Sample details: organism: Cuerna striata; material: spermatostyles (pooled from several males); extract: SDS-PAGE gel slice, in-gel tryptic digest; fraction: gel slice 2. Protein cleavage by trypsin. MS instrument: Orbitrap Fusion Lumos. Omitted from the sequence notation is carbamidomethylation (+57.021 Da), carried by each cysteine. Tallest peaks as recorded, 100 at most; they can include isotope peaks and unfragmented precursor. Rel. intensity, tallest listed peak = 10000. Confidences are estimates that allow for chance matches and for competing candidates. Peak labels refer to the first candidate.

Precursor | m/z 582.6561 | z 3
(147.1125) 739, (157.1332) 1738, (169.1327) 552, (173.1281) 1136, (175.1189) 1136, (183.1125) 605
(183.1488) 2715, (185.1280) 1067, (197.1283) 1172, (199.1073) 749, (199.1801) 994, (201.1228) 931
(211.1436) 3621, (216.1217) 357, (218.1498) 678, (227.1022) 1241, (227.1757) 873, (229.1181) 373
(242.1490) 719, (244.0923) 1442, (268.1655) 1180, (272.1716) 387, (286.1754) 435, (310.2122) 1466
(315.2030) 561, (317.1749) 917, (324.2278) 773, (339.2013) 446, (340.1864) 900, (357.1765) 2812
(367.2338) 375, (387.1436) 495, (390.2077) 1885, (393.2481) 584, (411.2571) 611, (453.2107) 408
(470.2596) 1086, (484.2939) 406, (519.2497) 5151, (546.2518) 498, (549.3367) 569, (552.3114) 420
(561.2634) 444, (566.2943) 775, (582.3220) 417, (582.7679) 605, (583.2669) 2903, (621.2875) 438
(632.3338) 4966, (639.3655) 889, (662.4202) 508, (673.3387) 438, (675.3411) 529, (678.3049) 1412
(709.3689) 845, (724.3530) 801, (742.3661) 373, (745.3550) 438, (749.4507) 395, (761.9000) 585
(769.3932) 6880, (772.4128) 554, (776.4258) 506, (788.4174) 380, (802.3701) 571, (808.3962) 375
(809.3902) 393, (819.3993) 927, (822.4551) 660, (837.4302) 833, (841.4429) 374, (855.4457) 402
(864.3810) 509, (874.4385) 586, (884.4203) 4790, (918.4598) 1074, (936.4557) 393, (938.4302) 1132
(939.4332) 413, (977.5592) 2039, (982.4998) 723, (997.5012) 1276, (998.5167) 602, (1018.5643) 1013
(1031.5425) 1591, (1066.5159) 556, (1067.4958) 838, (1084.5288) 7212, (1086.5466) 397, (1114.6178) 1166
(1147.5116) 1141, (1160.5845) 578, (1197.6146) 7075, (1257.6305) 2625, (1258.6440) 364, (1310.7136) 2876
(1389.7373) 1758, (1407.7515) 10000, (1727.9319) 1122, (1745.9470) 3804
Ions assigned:
  173.1281 int(LS-CO)
  175.1189 y1
  183.1125 a2
  183.1488 int(PL-CO)
  199.1801 int(LL-CO)
  201.1228 int(LS)
  211.1436 int(PL)
  227.1757 int(LL)
  229.1181 int(LD)
  324.2278 int(PLL)
  339.2013 b3
  390.2077 y3
  411.2571 int(PLLS)
  519.2497 y4
  549.3367 b5
  632.3338 y5
  639.3655 int(PLLSLD)
  662.4202 b6
  749.4507 b7
  769.3932 y6
  884.4203 y7
  977.5592 b9
  997.5012 y8
  1066.5159 y9-H2O
  1084.5288 y9
  1114.6178 b10
  1197.6146 y10
  1389.7373 y12-H2O
  1407.7515 y12
  1745.9470 precursor
Peptide: [Gln->pyro-Glu]-QVKPLLSLDHIESQR
Reliability: 0.99
Modified residues: cyclisation to pyroglutamate on the N-terminus
Elemental formula: C77H128N22O24
Monoisotopic mass: 1744.9472 Da
Error: -0.4 ppm
Explained intensity: 56%
Cleavages seen: 10 of 14
Protein match: NADH dehydrogenase [ubiquinone] 1 alpha subcomplex subunit 6 (g.12955, A0A1B6EMT6)
Protein positions: 14-28
Residues whose order the peaks leave open: Q1-K3, P4-L5, S13-Q14